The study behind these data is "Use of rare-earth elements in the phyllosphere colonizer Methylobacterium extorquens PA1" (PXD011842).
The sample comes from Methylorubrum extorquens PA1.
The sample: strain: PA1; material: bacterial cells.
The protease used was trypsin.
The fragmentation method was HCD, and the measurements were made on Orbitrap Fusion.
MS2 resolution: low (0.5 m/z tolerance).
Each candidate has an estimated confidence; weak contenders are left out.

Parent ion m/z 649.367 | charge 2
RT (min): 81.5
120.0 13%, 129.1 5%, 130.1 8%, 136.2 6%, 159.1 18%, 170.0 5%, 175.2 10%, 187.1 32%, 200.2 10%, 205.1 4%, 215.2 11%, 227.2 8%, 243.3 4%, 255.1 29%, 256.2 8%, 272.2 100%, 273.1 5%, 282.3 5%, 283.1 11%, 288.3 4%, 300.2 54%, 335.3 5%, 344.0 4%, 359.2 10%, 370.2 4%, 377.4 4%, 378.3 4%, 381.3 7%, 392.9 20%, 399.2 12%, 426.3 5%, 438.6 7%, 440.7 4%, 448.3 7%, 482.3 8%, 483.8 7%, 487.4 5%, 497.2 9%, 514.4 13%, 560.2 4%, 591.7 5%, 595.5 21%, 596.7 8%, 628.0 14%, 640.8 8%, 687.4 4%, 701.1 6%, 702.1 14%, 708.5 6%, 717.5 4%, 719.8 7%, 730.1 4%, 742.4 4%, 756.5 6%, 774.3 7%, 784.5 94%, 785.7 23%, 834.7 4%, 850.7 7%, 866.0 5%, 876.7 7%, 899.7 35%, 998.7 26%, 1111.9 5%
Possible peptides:
1. WLVDPSLQALR - very high, 99%
PTMs: none
Formula: C60H96N16O16
Intensity explained: 52%
Bond coverage: 9 of 10
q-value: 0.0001
Order taken from the database: S6-L7
Assigned peaks: 175.2 [y1] | 288.3 [y2] | 359.2 [y3] | 487.4 [y4] | 687.4 [y6] | 784.5 [y7] | 392.9 [y7^2+] | 899.7 [y8] | 998.7 [y9] | 1111.9 [y10] | 300.2 [b2] | 399.2 [b3] | 514.4 [b4] | 282.3 [b2-H2O] | 381.3 [b3-H2O] | 272.2 [a2] | 785.7 [y7 M+1]